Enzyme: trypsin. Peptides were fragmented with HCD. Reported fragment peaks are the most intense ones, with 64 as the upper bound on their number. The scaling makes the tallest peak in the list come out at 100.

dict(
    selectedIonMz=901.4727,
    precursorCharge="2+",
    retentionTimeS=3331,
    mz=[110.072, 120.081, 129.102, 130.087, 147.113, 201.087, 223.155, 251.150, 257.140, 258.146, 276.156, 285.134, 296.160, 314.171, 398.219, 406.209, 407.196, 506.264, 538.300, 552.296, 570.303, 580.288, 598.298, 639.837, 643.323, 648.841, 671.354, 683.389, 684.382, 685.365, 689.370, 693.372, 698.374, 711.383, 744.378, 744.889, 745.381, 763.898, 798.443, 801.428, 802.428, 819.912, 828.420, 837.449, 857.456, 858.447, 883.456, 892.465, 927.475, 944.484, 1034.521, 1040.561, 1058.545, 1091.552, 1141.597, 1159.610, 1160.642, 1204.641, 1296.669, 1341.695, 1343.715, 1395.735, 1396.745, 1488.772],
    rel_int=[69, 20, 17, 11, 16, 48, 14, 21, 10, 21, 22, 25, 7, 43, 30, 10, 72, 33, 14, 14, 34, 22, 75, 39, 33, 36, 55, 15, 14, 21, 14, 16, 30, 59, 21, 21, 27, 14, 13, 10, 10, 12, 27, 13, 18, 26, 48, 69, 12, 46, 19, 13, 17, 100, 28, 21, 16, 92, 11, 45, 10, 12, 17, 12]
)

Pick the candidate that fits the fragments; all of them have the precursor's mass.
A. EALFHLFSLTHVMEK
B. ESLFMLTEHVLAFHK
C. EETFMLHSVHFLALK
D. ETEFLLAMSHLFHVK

A. The number of matched b and y ions is 27 for A, 2 for B, 2 for C and 2 for D.

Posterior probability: 99%
Assignments:
m/z 147.113: y1
m/z 276.156: y2
m/z 407.196: y3
m/z 506.264: y4
m/z 643.323: y5
m/z 744.378: y6
m/z 857.456: y7
m/z 944.484: y8
m/z 1091.552: y9
m/z 1204.641: y10
m/z 1341.695: y11
m/z 671.354: y11++
m/z 1488.772: y12
m/z 744.889: y12++
m/z 801.428: y13++
m/z 201.087: b2
m/z 314.171: b3
m/z 598.298: b5
m/z 711.383: b6
m/z 858.447: b7
m/z 1159.610: b10
m/z 1296.669: b11
m/z 648.841: b11++
m/z 1395.735: b12
m/z 698.374: b12++
m/z 763.898: b13++
m/z 828.420: b14++
m/z 129.102: y1-H2O
m/z 130.087: y1-NH3
m/z 258.146: y2-H2O
m/z 296.160: b3-H2O
m/z 580.288: b5-H2O
m/z 693.372: b6-H2O
m/z 927.475: b8-H2O
m/z 1040.561: b9-H2O
m/z 1141.597: b10-H2O
m/z 639.837: b11-H2O++
m/z 689.370: b12-H2O++
m/z 570.303: a5
m/z 683.389: a6
m/z 892.465: prec-H2O++
m/z 223.155: HL-CO internal
m/z 251.150: HL internal
m/z 257.140: FH-CO internal
m/z 285.134: FH internal
m/z 398.219: LFH internal
m/z 110.072: H immonium
m/z 120.081: F immonium
m/z 1396.745: b12 iso1